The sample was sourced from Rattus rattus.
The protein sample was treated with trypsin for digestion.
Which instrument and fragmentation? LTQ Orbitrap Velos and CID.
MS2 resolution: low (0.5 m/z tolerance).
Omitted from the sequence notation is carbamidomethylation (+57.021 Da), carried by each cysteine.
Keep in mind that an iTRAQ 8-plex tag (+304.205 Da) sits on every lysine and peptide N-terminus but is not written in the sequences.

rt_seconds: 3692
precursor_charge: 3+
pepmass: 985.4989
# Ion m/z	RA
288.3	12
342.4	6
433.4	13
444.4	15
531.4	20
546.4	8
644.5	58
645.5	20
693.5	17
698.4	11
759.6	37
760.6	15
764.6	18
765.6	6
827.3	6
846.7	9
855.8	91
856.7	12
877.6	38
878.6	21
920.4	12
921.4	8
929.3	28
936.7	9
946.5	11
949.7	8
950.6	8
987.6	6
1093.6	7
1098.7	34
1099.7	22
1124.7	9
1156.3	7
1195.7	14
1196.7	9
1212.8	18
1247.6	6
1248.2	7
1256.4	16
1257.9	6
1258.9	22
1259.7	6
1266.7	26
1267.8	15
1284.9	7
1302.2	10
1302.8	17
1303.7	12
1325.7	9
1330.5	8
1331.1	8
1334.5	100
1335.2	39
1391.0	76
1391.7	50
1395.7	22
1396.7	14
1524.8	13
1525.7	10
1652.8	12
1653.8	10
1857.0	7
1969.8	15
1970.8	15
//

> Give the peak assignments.
y2 288.3; b1 433.4; y4 444.4; y5 531.4; b2 546.4; y6 644.5; y6+i 645.5; b3 693.5; b10(2+) 698.4; y7 759.6; y7+i 760.6; b4 764.6; b4+i 765.6; b12(2+) 827.3; b13-H2O(2+) 846.7; b13(2+) 855.8; b5 877.6; b5+i 878.6; b14(2+) 929.3; a6 936.7; y10 1098.7; y10+i 1099.7; b7 1124.7; b18(2+) 1156.3; b8 1195.7; b8+i 1196.7; b19(2+) 1212.8; b20(2+) 1256.4; b9 1266.7; b9+i 1267.8; b21(2+) 1284.9; y12 1302.8; y12+i 1303.7; b22(2+) 1334.5; b23(2+) 1391.0; b10 1395.7; b10+i 1396.7; b11 1524.8; b11+i 1525.7; b12 1652.8; b12+i 1653.8; b14 1857.0

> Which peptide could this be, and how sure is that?
QLFALSCAAEEQGM[+15.9949]LPEDLSGVIR, very high

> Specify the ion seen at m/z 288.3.
The identity of the m/z 288.3 peak is y2: the last 2 residues (IR), charge 1+.

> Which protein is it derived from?
Guanine nucleotide-binding protein G(i) subunit alpha-2 (Gnai2, P04897, Rattus norvegicus), residues 106 to 129.